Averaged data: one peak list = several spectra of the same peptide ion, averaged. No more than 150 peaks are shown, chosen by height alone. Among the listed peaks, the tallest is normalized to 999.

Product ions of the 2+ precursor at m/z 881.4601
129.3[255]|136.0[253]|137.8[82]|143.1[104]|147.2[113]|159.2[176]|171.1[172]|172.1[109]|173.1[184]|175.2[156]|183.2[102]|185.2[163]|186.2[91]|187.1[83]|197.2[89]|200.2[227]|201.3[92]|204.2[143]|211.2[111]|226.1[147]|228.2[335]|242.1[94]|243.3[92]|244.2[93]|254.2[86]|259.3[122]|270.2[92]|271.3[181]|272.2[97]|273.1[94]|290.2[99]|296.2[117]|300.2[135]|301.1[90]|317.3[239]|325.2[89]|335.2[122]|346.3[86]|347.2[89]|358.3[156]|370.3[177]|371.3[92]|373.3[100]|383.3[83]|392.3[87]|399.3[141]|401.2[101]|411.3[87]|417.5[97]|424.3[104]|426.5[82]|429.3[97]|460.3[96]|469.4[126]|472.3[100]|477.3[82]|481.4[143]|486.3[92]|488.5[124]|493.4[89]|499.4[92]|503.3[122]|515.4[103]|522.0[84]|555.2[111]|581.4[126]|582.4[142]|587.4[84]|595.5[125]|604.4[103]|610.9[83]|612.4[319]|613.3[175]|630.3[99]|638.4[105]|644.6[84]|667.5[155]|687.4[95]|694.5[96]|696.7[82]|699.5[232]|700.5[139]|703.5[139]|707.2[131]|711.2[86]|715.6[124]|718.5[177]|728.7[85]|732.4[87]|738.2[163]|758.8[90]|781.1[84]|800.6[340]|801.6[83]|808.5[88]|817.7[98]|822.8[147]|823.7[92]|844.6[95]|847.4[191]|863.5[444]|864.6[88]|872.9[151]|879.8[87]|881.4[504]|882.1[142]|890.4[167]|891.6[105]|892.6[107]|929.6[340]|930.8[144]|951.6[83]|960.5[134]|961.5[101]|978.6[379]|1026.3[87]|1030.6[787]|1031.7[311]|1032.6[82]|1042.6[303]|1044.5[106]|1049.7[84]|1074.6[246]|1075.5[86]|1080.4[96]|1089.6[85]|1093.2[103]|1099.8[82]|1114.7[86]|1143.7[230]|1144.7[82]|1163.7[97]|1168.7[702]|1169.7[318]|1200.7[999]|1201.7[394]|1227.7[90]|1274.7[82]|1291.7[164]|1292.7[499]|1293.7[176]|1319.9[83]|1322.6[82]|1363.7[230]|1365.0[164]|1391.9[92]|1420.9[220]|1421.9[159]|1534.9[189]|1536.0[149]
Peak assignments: y1 +R 175.2, y3 +AA 317.3, y5 +VV 515.4, y6 +P 612.4, y7 +S 699.5, y8 +T 800.6, y9 +E 929.6, y10 +T 1030.6, y11 +L 1143.7, y12 +G 1200.7, y13 +Y 1363.7, y14 +G 1420.9, y15 +N 1534.9, b2 +VQ 228.2, b4 +NG 399.3, b7 +YGL 732.4, y3-NH3 300.2, b2-NH3 211.2, b3-NH3 325.2, a2 200.2, y7 isotope 700.5, y8 isotope 801.6, y9 isotope 930.8, y10 isotope 1031.7, y11 isotope 1144.7, y12 isotope 1201.7, y14 isotope 1421.9, y15 isotope 1536.0
Proposed peptide: VQNGYGLTETSPVVAAR
Confidence: very strong, 99%
Modifications: none
Formula: C76H124N22O26
Backbone bonds with an ion: 13 of 16
Order taken from the database: V1-Q2

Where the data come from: Source organism: Zea mays. The method of fragmentation was HCD. Fragments were measured at unit resolution, so match them within 0.5 m/z.